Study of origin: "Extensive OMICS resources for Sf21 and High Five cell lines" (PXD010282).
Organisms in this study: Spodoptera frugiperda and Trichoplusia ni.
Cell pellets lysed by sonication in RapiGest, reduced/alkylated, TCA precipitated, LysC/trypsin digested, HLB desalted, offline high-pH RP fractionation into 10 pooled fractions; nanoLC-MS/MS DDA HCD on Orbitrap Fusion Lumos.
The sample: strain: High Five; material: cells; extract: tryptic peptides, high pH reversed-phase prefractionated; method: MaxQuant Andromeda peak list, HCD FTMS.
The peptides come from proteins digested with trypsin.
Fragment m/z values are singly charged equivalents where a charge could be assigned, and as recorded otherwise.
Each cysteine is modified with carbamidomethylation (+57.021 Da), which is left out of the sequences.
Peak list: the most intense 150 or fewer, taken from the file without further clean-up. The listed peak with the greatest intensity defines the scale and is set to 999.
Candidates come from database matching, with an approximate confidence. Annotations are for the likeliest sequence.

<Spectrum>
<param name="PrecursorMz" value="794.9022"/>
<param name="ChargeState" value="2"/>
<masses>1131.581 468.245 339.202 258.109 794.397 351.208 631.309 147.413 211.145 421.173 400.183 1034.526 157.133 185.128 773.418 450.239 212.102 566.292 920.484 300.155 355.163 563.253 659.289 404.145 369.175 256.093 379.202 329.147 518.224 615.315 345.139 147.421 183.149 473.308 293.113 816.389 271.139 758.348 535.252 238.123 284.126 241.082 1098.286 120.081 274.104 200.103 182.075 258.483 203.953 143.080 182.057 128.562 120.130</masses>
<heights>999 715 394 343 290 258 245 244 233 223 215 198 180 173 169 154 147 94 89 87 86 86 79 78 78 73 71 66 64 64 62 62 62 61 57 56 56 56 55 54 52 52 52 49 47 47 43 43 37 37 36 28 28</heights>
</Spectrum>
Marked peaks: 473.308 y4 | 773.418 y7 +GNE | 920.484 y8 +F | 1034.526 y9 +N | 1131.581 y10 +P | 566.292 y10^2+ | 185.128 b2 +AL | 300.155 b3 +D | 816.389 b8 | 369.175 b4-H2O | 157.133 a2 | 256.093 internal-DSA-H2O | 274.104 internal-DSA | 400.183 internal-GNEV | 120.081 immonium F
Candidate peptides:
* ALDSAPNFGNEVQVK: very high, 99%
Modified residues: none
Calculated mass: 1587.7893 Da
Share of listed intensity explained: 35%
Cleavages seen: 7 of 14
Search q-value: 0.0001
Protein match: Serine/threonine-protein kinase RIO3 (LOC113503675, A0A7E5WN18)
Position in protein: 544-558
Taxon: Trichoplusia ni
Residues the ladder does not order: A1-L2, S4-A5, G9-E11, V12-K15